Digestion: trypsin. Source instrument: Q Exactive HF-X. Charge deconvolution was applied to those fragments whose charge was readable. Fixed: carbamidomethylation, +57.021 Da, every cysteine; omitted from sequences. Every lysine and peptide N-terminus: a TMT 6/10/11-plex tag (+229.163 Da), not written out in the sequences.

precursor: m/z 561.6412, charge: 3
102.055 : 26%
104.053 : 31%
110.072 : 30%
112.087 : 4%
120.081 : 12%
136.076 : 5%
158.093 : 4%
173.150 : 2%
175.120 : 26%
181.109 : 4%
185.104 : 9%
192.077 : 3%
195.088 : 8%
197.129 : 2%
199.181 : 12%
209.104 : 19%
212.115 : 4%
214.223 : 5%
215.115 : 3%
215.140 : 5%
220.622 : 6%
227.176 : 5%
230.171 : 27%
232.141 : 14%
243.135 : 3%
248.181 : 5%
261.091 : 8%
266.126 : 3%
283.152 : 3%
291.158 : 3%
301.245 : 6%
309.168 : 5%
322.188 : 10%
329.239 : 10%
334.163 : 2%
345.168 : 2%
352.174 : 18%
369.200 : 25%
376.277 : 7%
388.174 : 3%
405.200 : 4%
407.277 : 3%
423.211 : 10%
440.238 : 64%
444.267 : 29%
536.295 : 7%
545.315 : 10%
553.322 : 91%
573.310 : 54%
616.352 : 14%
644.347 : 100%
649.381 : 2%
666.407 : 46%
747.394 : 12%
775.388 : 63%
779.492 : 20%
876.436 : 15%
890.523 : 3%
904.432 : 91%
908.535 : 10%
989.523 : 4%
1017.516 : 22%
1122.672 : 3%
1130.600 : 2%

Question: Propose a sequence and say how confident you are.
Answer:
- VDEAMELIIAHGR 0.99

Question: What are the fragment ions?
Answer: imm E 102.055, imm M 104.053, imm H 110.072, imm R-NH3 112.087, y_1-NH3 158.093, y_1 175.120, int AH-CO 181.109, y_3++ 185.104, int HG 195.088, int LI-CO 199.181, int AH 209.104, y_2-NH3 215.115, int EL-CO 215.140, y_4++ 220.622, int LI 227.176, tag ion 230.171, y_2 232.141, int EL 243.135, int ME 261.091, int AHG 266.126, a_1 301.245, int IAH 322.188, b_1 329.239, y_3-NH3 352.174, y_3 369.200, y_4-NH3 423.211, y_4 440.238, b_2 444.267, y_5-NH3 536.295, a_3 545.315, y_5 553.322, b_3 573.310, a_4 616.352, b_4 644.347, y_6-NH3 649.381, y_6 666.407, a_5 747.394, b_5 775.388, y_7 779.492, a_6 876.436, y_8-H2O 890.523, b_6 904.432, y_8 908.535, a_7 989.523, b_7 1017.516, b_8 1130.600

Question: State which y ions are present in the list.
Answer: y1, y2, y3, y4, y5, y6, y7 and y8.

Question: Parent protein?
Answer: E3 ubiquitin-protein ligase UBR5 (UBR5, O95071), residues 2442 to 2454.

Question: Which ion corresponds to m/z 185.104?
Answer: At m/z 185.104 the ion is y_3++, which denotes the last 3 residues (HGR), charge 2+.

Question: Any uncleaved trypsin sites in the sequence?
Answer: None were missed.